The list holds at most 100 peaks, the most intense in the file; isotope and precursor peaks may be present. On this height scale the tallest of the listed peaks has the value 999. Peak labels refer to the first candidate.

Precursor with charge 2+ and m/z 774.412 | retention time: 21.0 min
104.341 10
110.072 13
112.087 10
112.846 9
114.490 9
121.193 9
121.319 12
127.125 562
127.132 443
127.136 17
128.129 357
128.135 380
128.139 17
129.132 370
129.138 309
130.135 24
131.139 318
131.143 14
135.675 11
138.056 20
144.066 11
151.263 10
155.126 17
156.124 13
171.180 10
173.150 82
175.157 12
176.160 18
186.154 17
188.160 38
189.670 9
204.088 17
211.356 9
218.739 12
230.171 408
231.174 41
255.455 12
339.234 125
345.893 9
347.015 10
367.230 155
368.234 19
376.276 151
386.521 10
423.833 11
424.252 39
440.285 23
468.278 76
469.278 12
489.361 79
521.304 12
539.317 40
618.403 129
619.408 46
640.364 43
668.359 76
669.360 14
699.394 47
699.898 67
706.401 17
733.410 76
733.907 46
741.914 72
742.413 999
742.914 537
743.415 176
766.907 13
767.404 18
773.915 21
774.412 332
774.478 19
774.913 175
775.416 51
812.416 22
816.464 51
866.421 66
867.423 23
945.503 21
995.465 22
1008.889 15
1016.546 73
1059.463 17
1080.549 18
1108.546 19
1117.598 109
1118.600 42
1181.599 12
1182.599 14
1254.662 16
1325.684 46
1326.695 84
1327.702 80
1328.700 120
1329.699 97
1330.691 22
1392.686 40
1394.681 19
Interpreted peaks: 742.413 parent-CH4SO^2+; 127.125 reporter ion; 742.914 parent-CH4SO^2+ M+1; 127.132 reporter ion; 230.171 whole tag; 128.135 reporter ion; 129.132 reporter ion; 128.129 reporter ion; 774.412 parent^2+; 131.139 reporter ion; 129.138 reporter ion; 743.415 parent-CH4SO^2+ M+2; 774.913 parent^2+ M+1; 367.230 b1; 376.276 y1; 618.403 y3; 339.234 a1; 1117.598 y8-CH4SO; 489.361 y2; 668.359 b4; 468.278 b2; 1016.546 y7-CH4SO; 866.421 b6-CH4SO; 816.464 y5-CH4SO; 775.416 parent^2+ M+2; 619.408 y3 M+1; 640.364 a4; 1118.600 y8-CH4SO M+1; 231.174 whole tag M+1; 539.317 b3; 130.135 reporter ion; 867.423 b6-CH4SO M+1; 440.285 a2; 995.465 b7-CH4SO; 368.234 b1 M+1; 1108.546 b8-CH4SO; 1080.549 y7; 1059.463 b7; 127.136 reporter ion; 128.139 reporter ion; 669.360 b4 M+1; 131.143 reporter ion; 1182.599 y8 M+1; 110.072 H immonium; 469.278 b2 M+1; 521.304 b3-H2O; 1181.599 y8
Candidates: {"[TMT6plex]-HTAEM[Oxidation]DELK[TMT6plex]": "99%"}
Monoisotopic mass: 1546.8067 Da
Cleavages seen: 7 of 8
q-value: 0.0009
Stretches of unproven order: M5-D6

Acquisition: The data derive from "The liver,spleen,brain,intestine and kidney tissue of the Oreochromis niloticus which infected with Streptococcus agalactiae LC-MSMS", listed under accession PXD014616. The sample was taken from Oreochromis niloticus niloticus. Experimental condition: fraction: 5. Proteolysis was carried out with trypsin. Instrument and fragmentation method: Q Exactive, HCD.